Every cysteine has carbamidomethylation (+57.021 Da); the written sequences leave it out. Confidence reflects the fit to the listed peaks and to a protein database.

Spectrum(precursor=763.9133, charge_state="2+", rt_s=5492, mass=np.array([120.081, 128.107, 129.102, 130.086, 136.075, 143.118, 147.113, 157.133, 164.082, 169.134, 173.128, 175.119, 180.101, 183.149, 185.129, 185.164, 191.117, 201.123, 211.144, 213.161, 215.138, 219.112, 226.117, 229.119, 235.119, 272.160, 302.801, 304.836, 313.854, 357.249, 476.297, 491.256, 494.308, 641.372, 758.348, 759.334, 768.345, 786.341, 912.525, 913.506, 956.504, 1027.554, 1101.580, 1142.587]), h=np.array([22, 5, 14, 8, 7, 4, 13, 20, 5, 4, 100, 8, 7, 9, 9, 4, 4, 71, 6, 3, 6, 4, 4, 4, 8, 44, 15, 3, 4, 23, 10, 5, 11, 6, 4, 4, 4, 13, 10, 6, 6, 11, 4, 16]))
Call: LSALVGFMSLWFR
Match probability: 85%
Alternative assignments: none
Chemical formula: C74H111N17O16S
Precursor mass error: +0.3 ppm
Share of listed intensity explained: 54%
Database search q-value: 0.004
Taxon: Candida albicans
Neutral mass: 1525.812 Da
Residues whose order the peaks leave open: L1-S2, V5-F12
Peak assignments:
173.128,a(2)
201.123,b(2)
272.160,b(3)
120.081,imm(F)
157.133,internal-AL-CO
1142.587,y(9)
185.129,internal-AL
175.119,y(1)
185.164,internal-LV-CO
213.161,internal-LV

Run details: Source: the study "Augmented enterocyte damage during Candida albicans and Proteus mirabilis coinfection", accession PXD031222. Organisms in this study: Candida albicans and Proteus mirabilis HI4320. Conditions of this sample: strain: HI4320; medium: KBM cell culture medium; treatment: none (unconditioned medium); time: 5 h. Enzyme used for proteolysis: trypsin. Data acquired on Q Exactive HF.